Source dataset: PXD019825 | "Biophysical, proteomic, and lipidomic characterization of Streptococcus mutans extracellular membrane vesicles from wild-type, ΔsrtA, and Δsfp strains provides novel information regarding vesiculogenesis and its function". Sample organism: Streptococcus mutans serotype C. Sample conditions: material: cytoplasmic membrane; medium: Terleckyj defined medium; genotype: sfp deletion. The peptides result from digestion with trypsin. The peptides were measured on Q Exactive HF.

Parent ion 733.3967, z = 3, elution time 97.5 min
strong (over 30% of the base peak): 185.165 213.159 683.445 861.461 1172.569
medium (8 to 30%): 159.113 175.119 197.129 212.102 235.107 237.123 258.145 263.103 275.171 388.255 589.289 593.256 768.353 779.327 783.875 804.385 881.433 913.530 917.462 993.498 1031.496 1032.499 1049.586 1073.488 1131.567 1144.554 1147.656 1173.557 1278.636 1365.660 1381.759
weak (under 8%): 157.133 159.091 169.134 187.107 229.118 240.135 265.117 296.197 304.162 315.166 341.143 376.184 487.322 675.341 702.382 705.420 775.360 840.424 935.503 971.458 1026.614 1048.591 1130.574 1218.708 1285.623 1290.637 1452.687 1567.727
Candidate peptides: no confident match
Neutral mass: 2197.168 Da